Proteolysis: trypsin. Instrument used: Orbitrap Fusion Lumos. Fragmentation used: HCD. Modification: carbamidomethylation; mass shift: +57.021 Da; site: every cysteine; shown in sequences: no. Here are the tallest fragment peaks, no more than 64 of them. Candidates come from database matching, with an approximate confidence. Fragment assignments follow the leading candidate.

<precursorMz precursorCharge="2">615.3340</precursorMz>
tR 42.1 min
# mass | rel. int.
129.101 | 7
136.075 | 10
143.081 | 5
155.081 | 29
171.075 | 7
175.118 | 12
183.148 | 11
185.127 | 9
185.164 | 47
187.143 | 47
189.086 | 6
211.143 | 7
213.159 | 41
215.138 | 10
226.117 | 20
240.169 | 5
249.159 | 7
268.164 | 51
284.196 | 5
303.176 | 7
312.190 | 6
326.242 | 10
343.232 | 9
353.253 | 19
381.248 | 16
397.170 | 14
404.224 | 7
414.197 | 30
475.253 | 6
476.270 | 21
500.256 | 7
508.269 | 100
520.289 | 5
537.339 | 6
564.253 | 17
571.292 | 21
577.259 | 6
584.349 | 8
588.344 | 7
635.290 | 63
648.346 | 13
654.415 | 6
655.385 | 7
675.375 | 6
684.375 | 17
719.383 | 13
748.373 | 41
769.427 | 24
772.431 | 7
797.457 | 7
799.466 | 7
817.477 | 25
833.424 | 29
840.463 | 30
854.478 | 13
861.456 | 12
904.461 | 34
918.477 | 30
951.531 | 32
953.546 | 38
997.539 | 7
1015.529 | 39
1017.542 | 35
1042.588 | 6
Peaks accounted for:
175.118: y1
303.176: y2
564.253: y4
635.290: y5
748.373: y6
861.456: y7
918.477: y8
1015.529: y9
508.269: y9++
215.138: b2
312.190: b3
500.256: y4-CH4SO
571.292: y5-CH4SO
684.375: y6-CH4SO
797.457: y7-CH4SO
854.478: y8-CH4SO
951.531: y9-CH4SO
476.270: y9-CH4SO++
187.143: a2
284.196: a3
268.164: internal IPG
381.248: internal IPGL
Proposed sequence: TIPGLIANM[Oxidation]QR, confident, 99%
Formula: C52H92N16O16S
Calculated monoisotopic mass: 1228.6598 Da
Explained intensity: 48%
Backbone bonds with an ion: 8 of 10
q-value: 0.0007
Stretches of unproven order: T1-I2, N8-M9